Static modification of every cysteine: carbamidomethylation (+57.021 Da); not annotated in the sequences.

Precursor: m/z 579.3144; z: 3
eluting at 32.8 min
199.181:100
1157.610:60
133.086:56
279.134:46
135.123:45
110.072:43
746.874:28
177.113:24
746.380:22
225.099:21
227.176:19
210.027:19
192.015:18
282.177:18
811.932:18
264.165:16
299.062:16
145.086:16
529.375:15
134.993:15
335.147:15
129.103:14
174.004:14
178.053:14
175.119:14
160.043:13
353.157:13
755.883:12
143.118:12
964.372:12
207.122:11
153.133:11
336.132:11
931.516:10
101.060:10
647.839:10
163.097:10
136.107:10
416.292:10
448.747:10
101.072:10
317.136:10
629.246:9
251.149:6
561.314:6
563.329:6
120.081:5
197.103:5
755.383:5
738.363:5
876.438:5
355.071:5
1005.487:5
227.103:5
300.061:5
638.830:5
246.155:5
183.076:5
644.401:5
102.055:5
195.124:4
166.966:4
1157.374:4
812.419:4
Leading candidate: LIQSHPESAEDLK(+6)EK(+6) - 99%
Molecular formula: C62[13C]12H122N20O27
Monoisotopic mass: 1734.9191 Da
Intensity explained: 55%
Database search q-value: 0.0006
Organism: Mus musculus
Measured neutral mass: 1734.921 Da
Residues whose order the peaks leave open: Q3-S4, P6-E7, S8-E10
Matched peaks: 101.072 immonium Q, 102.055 immonium E, 110.072 immonium H, 135.123 y1-H2O, 136.107 y1-NH3, 153.133 y1, 197.103 internal SH-CO, 199.181 a2, 225.099 internal SH, 227.103 internal PE, 227.176 b2, 264.165 y2-H2O, 282.177 y2, 335.147 internal QSH-H2O, 353.157 internal QSH, 416.292 y3, 529.375 y4, 561.314 b5-H2O, 629.246 internal PESAED, 638.830 y11-H2O²⁺, 644.401 y5, 647.839 y11²⁺, 746.380 y13-H2O²⁺, 746.874 y13-NH3²⁺, 755.383 y13²⁺, 811.932 y14²⁺, 931.516 y8, 1157.610 y10

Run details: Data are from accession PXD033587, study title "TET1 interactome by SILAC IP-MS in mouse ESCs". Sample origin: Mus musculus. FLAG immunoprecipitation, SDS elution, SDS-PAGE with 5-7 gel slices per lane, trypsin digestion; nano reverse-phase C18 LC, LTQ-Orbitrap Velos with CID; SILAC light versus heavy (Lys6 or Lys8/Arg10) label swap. Sample conditions: material: embryonic stem cells; silac mix: Tet1 FLAG IP (light) vs empty vector IP (heavy). The proteins underwent trypsin digestion. The peptide ions were fragmented by HCD; the mass spectrometer was LTQ Orbitrap Velos.